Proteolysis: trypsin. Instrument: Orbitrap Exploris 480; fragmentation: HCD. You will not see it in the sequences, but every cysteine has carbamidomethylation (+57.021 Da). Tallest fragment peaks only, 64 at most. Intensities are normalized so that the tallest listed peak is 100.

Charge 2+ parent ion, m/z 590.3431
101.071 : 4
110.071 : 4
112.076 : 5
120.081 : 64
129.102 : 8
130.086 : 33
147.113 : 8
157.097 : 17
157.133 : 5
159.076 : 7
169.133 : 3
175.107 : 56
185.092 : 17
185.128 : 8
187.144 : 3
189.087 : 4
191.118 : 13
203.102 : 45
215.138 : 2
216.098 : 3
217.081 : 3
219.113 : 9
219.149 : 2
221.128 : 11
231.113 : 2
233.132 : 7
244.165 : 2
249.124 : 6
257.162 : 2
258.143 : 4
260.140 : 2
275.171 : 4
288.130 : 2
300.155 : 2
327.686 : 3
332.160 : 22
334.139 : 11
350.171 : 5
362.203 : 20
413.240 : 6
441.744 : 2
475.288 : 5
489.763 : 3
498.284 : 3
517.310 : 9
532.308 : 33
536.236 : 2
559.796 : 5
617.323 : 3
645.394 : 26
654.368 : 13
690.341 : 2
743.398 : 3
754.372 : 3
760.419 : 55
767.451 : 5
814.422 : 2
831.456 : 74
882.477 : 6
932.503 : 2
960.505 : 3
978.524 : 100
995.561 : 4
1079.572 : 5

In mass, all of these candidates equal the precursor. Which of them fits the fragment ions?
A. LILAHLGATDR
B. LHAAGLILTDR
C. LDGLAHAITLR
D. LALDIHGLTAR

D - LALDIHGLTAR.

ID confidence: 0.99
Fragment assignments: 517.31 -> y5; 654.37 -> y6 +H; 327.69 -> y6^2; 767.45 -> y7 +I; 882.48 -> y8 +D; 441.74 -> y8^2; 995.56 -> y9 +L; 498.28 -> y9^2; 185.13 -> b2 +LA; 413.24 -> b4 +LD; 157.13 -> a2; 300.16 -> internal ALD; 110.07 -> H immonium
Looks chimeric with: TTFADLGLSQK [z=2] - 147.11 -> y1; 203.10 -> b2; 275.17 -> y2; 350.17 -> b3; 362.20 -> y3; 475.29 -> y4; 532.31 -> y5; 536.24 -> b5; 645.39 -> y6; 760.42 -> y7; 831.46 -> y8; 978.52 -> y9; 1079.57 -> y10